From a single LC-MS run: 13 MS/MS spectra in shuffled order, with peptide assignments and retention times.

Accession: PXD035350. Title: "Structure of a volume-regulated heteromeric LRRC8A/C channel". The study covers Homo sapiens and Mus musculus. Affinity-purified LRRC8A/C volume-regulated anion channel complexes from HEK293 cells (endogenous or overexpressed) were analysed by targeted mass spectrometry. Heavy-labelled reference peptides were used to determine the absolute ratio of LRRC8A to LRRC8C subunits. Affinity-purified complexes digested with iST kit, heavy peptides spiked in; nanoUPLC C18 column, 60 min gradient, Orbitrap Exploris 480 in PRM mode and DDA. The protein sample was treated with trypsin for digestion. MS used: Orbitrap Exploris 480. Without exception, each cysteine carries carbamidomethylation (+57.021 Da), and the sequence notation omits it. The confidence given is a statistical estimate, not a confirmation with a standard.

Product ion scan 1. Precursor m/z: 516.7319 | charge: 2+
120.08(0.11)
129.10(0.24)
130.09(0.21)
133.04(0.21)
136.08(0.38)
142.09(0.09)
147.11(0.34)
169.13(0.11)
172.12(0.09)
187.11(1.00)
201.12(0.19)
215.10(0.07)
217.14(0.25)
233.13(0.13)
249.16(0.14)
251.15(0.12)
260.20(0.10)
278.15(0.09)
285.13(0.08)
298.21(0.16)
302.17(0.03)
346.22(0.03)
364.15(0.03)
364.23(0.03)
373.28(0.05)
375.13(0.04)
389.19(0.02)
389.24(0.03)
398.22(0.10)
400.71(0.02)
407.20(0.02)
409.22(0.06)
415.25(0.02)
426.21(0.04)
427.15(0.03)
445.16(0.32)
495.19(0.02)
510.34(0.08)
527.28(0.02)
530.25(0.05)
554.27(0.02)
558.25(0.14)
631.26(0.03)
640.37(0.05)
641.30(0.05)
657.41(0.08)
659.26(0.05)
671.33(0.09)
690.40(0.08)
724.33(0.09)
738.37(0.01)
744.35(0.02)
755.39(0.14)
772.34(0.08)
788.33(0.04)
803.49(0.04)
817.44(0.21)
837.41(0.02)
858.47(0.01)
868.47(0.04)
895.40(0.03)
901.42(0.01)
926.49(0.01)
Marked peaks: y1 at 147.11, a2 at 217.14, y1-H2O at 129.10, y1-NH3 at 130.09, imm F at 120.08, y2 at 278.15, y6-CH4SO at 724.33, y5 at 641.30, y6 at 788.33, y3-H2O at 389.19, y4 at 554.27, y3 at 407.20, y7-CH4SO at 837.41, y7 at 901.42
Candidate peptides:
- MIM(ox)SFEMK (fairly high, 95%)
Apparently also in the isolation window: DVCFHLLK, charge 2, m/z 516.27; its peaks: b2 at 215.10, y2 at 260.20, y3 at 373.28, b3 at 375.13, y4 at 510.34, y5 at 657.41, b5 at 659.26, b6 at 772.34, y6 at 817.44
Retention time: 75.2 min

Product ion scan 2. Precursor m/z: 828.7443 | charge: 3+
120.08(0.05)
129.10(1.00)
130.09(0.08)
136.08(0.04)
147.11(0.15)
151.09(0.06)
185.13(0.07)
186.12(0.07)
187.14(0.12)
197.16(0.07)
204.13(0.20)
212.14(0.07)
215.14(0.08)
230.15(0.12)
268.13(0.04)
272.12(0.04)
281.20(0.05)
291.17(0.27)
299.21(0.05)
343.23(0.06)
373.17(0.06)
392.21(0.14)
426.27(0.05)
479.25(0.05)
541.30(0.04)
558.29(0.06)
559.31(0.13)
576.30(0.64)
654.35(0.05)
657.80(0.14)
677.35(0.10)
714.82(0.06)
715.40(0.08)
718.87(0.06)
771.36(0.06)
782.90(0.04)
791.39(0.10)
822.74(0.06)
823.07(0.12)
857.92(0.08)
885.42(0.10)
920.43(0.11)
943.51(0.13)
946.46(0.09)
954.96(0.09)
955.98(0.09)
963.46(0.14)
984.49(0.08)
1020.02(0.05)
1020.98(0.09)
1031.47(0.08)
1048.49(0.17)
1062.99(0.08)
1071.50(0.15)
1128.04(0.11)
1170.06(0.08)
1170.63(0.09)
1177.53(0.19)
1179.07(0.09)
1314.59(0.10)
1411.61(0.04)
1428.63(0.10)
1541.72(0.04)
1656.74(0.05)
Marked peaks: y1-H2O at 129.10, y6 at 576.30, y3 at 291.17, y2 at 204.13, y11 at 1177.53, y10 at 1048.49, y1 at 147.11, y20++ at 1071.50, y12++ at 657.80, y18++ at 963.46, y4 at 392.21, b5 at 559.31, b9 at 943.51, b2 at 230.15, int TL-CO at 187.14, parent-NH3+++ at 823.07, y21++ at 1128.04, y9 at 920.43, y8 at 791.39, y16++ at 885.42, y13 at 1428.63, y7 at 677.35, y12 at 1314.59, y19++ at 1020.98, b17++ at 954.96, b17-NH3++ at 946.46, b11 at 1170.63, y10-NH3 at 1031.47, y1-NH3 at 130.09, y22-NH3++ at 1170.06, b7 at 715.40, int TL at 215.14, y20-NH3++ at 1062.99, y2-H2O at 186.12, b2-H2O at 212.14, int TDGV at 373.17, b3 at 343.23, y6-H2O at 558.29, y14++ at 771.36, b13++ at 718.87, parent-H2O+++ at 822.74, y13++ at 714.82, y15 at 1656.74, y5 at 479.25, b12++ at 654.35, b4-H2O at 426.27, b14++ at 782.90, y13-NH3 at 1411.61, b5-H2O at 541.30, int DGV at 272.12, y14 at 1541.72
Candidate peptides:
- KTLTDGVLDINHEQENTPSTSGK (high, 99%)
Retention time: 62.2 min

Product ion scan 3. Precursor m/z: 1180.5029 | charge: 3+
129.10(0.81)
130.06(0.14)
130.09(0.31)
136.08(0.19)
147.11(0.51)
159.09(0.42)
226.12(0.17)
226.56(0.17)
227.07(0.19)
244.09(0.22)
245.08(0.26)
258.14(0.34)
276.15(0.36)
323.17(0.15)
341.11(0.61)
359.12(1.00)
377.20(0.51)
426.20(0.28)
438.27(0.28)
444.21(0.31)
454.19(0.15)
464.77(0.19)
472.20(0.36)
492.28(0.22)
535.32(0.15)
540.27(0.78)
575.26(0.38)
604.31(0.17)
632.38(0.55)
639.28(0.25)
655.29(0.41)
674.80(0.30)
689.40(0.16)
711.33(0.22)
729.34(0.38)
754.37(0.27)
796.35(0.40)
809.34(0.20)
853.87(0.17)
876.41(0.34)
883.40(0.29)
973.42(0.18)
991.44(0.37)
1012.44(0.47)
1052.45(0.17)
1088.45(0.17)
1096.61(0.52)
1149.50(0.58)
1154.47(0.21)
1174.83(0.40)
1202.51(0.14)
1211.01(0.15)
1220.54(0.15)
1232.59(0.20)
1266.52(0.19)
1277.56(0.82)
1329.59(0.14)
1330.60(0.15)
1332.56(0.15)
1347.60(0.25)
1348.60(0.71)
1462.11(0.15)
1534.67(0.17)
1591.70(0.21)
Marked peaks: b3 at 359.12, y11 at 1277.56, y1-H2O at 129.10, y4 at 540.27, y12 at 1348.60, b3-H2O at 341.11, y9 at 1149.50, y1 at 147.11, y3 at 377.20, y8 at 1012.44, imm W at 159.09, y5 at 655.29, y14++ at 796.35, parent-NH3+++ at 1174.83, b6 at 729.34, y9++ at 575.26, b8 at 991.44, b4 at 472.20, y2 at 276.15, b7 at 876.41, y2-H2O at 258.14, y1-NH3 at 130.09, a4 at 444.21, y12++ at 674.80, y7 at 883.40, y6 at 754.37, b2 at 245.08, b11 at 1347.60, y11++ at 639.28, int DQ at 244.09, b6-H2O at 711.33, y20++ at 1154.47, y14 at 1591.70, b10 at 1232.59, imm Y at 136.08, b2-H2O at 227.07, y22-NH3++ at 1266.52, b8-H2O at 973.42, y19-NH3++ at 1088.45, y15++ at 853.87, y13 at 1534.67, y21++ at 1211.01, y10 at 1220.54, b4-H2O at 454.19, b11-NH3 at 1330.60, y23++ at 1332.56, y25-NH3++ at 1462.11, y21-NH3++ at 1202.51, b11-H2O at 1329.59
Candidate peptides:
- EDNLKEFDQLDQENDDGWAGAHEEVDYTEK (high, 99%)
Retention time: 84.5 min

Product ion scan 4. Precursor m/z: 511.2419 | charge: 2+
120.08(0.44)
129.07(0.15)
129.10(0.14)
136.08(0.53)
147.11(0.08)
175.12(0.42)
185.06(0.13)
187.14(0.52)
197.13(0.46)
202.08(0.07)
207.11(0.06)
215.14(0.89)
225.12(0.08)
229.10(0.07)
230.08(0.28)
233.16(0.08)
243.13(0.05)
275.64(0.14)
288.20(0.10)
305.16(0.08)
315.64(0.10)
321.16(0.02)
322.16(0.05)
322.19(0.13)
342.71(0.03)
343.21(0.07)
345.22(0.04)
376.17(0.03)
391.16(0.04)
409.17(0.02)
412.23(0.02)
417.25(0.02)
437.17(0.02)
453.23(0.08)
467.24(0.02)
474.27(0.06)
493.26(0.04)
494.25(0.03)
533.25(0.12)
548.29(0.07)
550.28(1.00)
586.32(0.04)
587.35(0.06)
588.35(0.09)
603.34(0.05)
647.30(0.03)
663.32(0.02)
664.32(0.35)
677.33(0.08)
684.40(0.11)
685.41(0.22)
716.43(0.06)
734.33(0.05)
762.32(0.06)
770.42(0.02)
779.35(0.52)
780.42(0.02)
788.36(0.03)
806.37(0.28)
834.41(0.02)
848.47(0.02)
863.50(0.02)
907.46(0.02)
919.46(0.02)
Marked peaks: a2 at 215.14, y6 at 779.35, y1 at 175.12, y2 at 288.20, b2-H2O at 225.12, y4 at 548.29, y6-NH3 at 762.32, b2 at 243.13, y3 at 417.25
Candidate peptides:
- ELCAMELR (fairly high, 95%)
Retention time: 60.3 min

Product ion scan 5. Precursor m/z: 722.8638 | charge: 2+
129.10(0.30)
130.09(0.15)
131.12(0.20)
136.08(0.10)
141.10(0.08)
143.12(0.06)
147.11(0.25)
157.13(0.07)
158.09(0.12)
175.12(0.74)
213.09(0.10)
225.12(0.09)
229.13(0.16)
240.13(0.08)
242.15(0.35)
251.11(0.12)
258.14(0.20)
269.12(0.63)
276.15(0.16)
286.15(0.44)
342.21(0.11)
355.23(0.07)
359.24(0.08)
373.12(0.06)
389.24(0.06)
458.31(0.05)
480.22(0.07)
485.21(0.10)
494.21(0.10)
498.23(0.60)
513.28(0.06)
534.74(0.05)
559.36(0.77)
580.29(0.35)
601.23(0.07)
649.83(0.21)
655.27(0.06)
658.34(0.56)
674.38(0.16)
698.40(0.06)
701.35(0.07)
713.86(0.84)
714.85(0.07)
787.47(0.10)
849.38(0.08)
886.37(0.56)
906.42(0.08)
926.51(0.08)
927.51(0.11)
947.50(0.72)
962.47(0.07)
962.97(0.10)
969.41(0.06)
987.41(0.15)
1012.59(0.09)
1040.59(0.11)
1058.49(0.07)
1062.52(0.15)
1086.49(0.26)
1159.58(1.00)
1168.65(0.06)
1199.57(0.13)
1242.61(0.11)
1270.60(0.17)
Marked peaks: y10 at 1159.58, parent-H2O++ at 713.86, y5 at 559.36, y1 at 175.12, y8 at 947.50, b2-NH3 at 269.12, b4 at 498.23, y11++ at 658.34, b7 at 886.37, b2 at 286.15, y10++ at 580.29, b9 at 1086.49, y11-NH3++ at 649.83, b11 at 1270.60, y2-NH3 at 229.13, y6 at 674.38, y9 at 1062.52, b8 at 987.41, b10 at 1199.57, y1-NH3 at 158.09, a11 at 1242.61, y3-NH3 at 342.21, int PD at 213.09, b8++ at 494.21, y7 at 787.47, b8-H2O++ at 485.21, y3 at 359.24, a9 at 1058.49, b4-H2O at 480.22, int PDCLD at 601.23, b8-H2O at 969.41, int PDC at 373.12, y4 at 458.31, b9-H2O++ at 534.74
Candidate peptides:
- ERPDCLDTVLAR (high, 99%)
Retention time: 63.8 min

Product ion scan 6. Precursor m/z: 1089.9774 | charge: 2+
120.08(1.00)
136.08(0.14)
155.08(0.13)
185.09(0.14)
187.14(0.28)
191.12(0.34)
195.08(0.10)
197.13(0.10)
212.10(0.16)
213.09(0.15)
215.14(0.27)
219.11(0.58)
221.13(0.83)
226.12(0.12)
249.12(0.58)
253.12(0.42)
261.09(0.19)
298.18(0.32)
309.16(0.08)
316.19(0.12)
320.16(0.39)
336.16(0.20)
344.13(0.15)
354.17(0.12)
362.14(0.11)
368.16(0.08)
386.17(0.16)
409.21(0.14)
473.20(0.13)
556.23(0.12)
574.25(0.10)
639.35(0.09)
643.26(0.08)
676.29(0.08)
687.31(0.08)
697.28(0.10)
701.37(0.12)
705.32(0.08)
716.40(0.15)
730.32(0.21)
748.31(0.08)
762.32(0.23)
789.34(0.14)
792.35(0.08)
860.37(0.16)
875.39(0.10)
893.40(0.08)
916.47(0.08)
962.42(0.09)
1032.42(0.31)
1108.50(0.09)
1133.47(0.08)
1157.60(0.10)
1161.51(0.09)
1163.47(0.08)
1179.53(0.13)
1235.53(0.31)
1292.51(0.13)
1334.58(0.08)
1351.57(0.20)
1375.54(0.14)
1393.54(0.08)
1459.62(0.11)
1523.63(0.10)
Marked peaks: imm F at 120.08, b2 at 219.11, y2 at 253.12, b3 at 320.16, a2 at 191.12, int TLT-H2O at 298.18, y3-H2O at 336.16, b14 at 1351.57, int PSSN at 386.17, int MET-H2O at 344.13, int PSSNS at 473.20, b12 at 1179.53, int TLT at 316.19, y3 at 354.17, int MET at 362.14, b9-H2O at 875.39, int PSSNST at 574.25, b11 at 1108.50, b12-H2O at 1161.51, b10-H2O at 962.42, b9 at 893.40, b7 at 705.32, b8 at 792.35, b7-H2O at 687.31
Candidate peptides:
- AFTPSSNSTSQAGDMETLTFS (high, 99%)
Retention time: 90.8 min

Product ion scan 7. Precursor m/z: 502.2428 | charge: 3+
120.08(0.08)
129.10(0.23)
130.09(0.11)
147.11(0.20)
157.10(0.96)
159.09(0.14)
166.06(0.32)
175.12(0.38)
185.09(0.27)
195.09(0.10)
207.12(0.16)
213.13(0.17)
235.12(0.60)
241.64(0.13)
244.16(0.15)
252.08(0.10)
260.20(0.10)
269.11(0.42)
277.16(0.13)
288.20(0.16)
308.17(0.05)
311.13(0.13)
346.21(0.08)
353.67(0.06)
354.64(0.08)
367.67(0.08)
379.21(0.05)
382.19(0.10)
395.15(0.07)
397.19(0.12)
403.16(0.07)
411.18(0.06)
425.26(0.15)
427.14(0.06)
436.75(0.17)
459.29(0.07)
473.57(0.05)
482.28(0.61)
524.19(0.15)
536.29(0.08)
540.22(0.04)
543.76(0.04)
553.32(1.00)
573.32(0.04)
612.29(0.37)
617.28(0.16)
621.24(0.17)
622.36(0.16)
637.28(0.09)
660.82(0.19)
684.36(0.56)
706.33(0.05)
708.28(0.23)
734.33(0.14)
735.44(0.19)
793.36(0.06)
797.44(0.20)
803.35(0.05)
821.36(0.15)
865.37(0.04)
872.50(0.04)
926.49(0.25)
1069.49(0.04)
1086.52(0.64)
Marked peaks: y5 at 553.32, a2 at 157.10, y9 at 1086.52, y4 at 482.28, int PH at 235.12, y6 at 684.36, y1 at 175.12, y10++ at 612.29, b2 at 185.09, y8 at 926.49, b6 at 708.28, y7 at 797.44, y11++ at 660.82, int PPHCE at 621.24, y3++ at 213.13, y2 at 288.20, int PH-CO at 207.12, b7 at 821.36, y3 at 425.26, int PHCE at 524.19, int PPHCEL at 734.33, y4++ at 241.64, y5++ at 277.16, int GH at 195.09, int PHCEL at 637.28, y5-NH3 at 536.29, b6++ at 354.64, int PHC at 395.15, int CEL at 403.16, int HCE at 427.14, a7 at 793.36, b7++ at 411.18, int GHL at 308.17, int AGHL at 379.21, b7-H2O at 803.35, y9-NH3 at 1069.49, y9++ at 543.76, int HCEL at 540.22
Candidate peptides:
- SPPHCELMAGHLR (high, 99%)
Apparently also in the isolation window: MHLYLGAAK, charge 2, m/z 502.27; its peaks: y1 at 147.11, b2 at 269.11, y4 at 346.21, b3 at 382.19, y5 at 459.29, y6 at 622.36, y7 at 735.44, y8 at 872.50
Retention time: 64.0 min

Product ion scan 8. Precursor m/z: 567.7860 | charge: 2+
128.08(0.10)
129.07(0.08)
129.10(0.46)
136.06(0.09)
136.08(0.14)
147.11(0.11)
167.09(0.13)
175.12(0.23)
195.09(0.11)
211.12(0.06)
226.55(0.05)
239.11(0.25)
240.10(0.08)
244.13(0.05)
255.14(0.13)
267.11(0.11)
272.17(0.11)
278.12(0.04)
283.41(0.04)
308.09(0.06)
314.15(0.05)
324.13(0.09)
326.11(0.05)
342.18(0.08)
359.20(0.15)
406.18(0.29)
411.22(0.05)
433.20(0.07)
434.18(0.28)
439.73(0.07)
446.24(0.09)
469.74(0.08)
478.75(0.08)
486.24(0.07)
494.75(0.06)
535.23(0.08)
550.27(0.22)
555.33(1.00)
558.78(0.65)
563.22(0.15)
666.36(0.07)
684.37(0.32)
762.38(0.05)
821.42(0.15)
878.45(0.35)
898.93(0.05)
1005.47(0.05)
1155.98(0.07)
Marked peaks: y5 at 555.33, parent-H2O++ at 558.78, y8 at 878.45, y6 at 684.37, b4-NH3 at 434.18, b2-H2O at 239.11, y1 at 175.12, y7 at 821.42, y3 at 359.20, b5-NH3 at 563.22, int GH-CO at 167.09, y2-NH3 at 255.14, int GH at 195.09, int HE at 267.11, y2 at 272.17, int GHE at 324.13, b2-NH3 at 240.10, y3-NH3 at 342.18, y6-H2O at 666.36, b4-H2O at 433.20, y8++ at 439.73, y9-H2O++ at 494.75, b3 at 314.15, y7++ at 411.22
Candidate peptides:
- QQGHEPVSPR (high, 99%)
Retention time: 21.1 min

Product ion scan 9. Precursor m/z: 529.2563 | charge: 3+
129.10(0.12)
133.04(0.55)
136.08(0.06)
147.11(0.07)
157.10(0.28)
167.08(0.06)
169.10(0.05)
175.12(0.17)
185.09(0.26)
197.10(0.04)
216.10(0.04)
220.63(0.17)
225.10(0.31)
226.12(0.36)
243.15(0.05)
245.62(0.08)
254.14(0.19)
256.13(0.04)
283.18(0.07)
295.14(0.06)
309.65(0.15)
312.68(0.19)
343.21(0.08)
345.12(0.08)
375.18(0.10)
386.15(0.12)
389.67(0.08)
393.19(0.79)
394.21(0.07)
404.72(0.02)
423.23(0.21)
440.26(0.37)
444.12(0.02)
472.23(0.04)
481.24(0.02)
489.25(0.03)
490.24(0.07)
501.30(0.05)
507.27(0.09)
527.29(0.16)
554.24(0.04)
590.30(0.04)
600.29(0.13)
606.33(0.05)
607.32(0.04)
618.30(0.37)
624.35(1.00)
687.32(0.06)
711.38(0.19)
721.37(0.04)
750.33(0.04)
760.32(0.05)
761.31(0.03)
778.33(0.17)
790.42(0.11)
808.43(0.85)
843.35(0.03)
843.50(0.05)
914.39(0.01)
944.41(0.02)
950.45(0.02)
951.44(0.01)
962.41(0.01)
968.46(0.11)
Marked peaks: y6 at 624.35, y8 at 808.43, b4 at 393.19, imm C(cam) at 133.04, y4 at 440.26, b6 at 618.30, int PQ at 226.12, b2 at 225.10, int SP-CO at 157.10, int SP at 185.09, y4-NH3 at 423.23, y6++ at 312.68, y7 at 711.38, y4++ at 220.63, b7 at 778.33, y1 at 175.12, y5 at 527.29, b6++ at 309.65, b6-H2O at 600.29, int PQC at 386.15, y8-H2O at 790.42, y9 at 968.46, b4-H2O at 375.18, int CPS at 345.12, b5++ at 245.62, b7++ at 389.67, y3 at 343.21, int PAPQ at 394.21, b5 at 490.24, int SP-H2O at 167.08, b7-H2O at 760.32, int PA at 169.10, y6-H2O at 606.33, int PAPQC at 554.24, y6-NH3 at 607.32, b5-H2O at 472.23, a2 at 197.10, int SPA at 256.13, a7 at 750.33, a6 at 590.30, b7-NH3 at 761.31, y8++ at 404.72, y9-H2O at 950.45, b9-H2O at 944.41, b9 at 962.41, y9-NH3 at 951.44
Candidate peptides:
- HSPAPQCPSPSPPAR (high, 99%)
Retention time: 33.2 min

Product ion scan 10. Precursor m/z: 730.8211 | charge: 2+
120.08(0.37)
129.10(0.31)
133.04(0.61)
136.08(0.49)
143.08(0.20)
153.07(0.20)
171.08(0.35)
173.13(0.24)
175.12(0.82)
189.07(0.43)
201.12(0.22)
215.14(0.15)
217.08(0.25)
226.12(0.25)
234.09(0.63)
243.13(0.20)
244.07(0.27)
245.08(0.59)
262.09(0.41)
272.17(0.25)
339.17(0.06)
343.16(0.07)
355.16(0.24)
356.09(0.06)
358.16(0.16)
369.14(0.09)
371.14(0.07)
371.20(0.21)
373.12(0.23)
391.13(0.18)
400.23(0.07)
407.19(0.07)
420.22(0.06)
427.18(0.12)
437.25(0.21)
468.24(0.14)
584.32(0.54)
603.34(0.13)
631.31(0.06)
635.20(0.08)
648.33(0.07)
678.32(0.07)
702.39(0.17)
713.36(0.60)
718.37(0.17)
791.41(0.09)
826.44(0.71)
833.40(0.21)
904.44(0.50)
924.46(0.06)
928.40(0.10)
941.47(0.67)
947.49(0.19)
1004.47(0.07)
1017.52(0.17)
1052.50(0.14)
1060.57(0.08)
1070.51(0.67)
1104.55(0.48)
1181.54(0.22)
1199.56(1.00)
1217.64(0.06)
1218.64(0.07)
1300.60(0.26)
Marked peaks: y9 at 1199.56, y1 at 175.12, y6 at 826.44, y7 at 941.47, y8 at 1070.51, a2 at 234.09, a1 at 133.04, y5 at 713.36, int ED at 245.08, y4 at 584.32, imm Y at 136.08, b2 at 262.09, imm F at 120.08, b2-H2O at 244.07, y10 at 1300.60, int ED-CO at 217.08, b3-H2O at 373.12, y9-H2O at 1181.54, y3 at 437.25, int LE at 243.13, b3 at 391.13, int EDL at 358.16, int LE-CO at 215.14, y8-H2O at 1052.50, b5 at 635.20, y3-NH3 at 420.22
Candidate peptides:
- CTEEDLEFYVR (high, 99%)
Retention time: 80.1 min

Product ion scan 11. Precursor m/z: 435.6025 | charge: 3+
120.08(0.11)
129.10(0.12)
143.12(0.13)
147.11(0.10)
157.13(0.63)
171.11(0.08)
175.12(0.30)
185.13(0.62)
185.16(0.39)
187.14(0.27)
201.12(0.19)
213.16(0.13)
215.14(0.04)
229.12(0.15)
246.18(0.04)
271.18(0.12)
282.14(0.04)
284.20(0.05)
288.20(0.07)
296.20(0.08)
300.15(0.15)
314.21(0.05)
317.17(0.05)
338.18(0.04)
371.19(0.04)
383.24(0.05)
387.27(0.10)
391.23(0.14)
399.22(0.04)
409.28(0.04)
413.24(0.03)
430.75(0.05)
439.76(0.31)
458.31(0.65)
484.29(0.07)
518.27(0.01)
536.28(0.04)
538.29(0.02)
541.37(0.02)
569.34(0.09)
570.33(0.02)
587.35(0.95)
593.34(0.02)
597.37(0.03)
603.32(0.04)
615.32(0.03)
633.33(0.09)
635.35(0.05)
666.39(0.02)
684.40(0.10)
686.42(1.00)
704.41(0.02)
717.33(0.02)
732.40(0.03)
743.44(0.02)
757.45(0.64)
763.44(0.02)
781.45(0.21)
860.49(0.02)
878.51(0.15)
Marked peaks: y11-H2O++ at 587.35, a2 at 185.16, y8++ at 439.76, y7 at 781.45, y8 at 878.51, y7++ at 391.23, b2 at 213.16, y1-H2O at 129.10, y1 at 147.11, y6 at 684.40, int PPSITH at 633.33, b3-H2O at 296.20, y4 at 484.29, int PSITHV at 635.35, b3 at 314.21, y8-H2O++ at 430.75, y3 at 383.24, int PSIT at 399.22, y2 at 246.18, int PPS at 282.14, int PSITH at 536.28, int THV at 338.18, b4-H2O at 409.28, y5 at 597.37, y7-H2O at 763.44, y6-H2O at 666.39, y8-H2O at 860.49
Candidate peptides:
- IVTIPPSITHVK (high, 99%)
Retention time: 72.8 min

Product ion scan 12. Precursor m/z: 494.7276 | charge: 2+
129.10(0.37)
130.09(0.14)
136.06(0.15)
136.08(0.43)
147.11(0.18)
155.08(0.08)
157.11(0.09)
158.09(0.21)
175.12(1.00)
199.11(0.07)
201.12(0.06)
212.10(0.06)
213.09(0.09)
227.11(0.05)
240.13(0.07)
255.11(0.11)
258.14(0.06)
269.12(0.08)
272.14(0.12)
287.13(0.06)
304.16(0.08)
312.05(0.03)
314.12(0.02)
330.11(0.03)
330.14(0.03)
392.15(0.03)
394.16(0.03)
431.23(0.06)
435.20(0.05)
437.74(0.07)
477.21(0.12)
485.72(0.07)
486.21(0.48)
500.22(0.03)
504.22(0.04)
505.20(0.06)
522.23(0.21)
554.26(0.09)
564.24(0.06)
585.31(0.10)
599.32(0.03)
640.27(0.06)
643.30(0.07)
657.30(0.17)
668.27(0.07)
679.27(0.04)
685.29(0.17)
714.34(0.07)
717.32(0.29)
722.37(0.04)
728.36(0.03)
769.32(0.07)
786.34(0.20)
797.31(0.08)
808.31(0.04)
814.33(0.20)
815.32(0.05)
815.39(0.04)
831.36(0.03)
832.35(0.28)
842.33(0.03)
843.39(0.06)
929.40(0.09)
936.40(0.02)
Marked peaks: y1 at 175.12, parent-NH3++ at 486.21, imm Y at 136.08, y5 at 717.32, y6 at 832.35, b4 at 522.23, y1-NH3 at 158.09, a6 at 786.34, b6 at 814.33, b5 at 685.29, a5 at 657.30, b2 at 272.14, b2-NH3 at 255.11, y4 at 554.26, y1-H2O at 157.11, b6-NH3 at 797.31, y2 at 304.16, parent-H2O++ at 485.72, b5-NH3 at 668.27, y2-NH3 at 287.13, b4-NH3 at 505.20, b3 at 435.20, y6-NH3 at 815.32, b4-H2O at 504.22
Candidate peptides:
- RDYSYER (high, 99%)
Retention time: 23.9 min

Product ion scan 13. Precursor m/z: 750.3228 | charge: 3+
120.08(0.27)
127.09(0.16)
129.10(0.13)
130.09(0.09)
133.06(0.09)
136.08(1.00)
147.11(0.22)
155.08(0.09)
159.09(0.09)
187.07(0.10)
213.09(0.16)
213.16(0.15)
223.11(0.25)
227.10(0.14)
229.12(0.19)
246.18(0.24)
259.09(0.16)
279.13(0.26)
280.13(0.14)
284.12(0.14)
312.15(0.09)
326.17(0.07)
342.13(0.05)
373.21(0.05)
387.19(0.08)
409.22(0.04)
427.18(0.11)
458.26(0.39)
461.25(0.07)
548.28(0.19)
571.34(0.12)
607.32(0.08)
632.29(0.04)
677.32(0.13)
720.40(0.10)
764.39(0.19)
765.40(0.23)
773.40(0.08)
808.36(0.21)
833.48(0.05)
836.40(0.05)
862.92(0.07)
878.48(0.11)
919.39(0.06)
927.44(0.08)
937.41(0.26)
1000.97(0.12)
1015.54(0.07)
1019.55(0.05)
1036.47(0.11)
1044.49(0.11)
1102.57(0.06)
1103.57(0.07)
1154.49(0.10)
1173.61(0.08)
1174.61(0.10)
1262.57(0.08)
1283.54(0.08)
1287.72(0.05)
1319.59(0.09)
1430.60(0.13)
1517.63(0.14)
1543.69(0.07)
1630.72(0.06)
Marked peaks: y7 at 937.41, y1 at 147.11, y6 at 808.36, y4 at 548.28, int EGP at 284.12, b3-H2O at 280.13, y5 at 677.32, y1-H2O at 129.10, b4 at 427.18, y8 at 1036.47, imm W at 159.09, y11 at 1319.59, y1-NH3 at 130.09, y10 at 1262.57, y3 at 461.25, int PEV at 326.17, y7-H2O at 919.39
Candidate peptides:
- (pyro)-QSVEETSGEGPEVEMESWQK (high, 99%)
Retention time: 83.0 min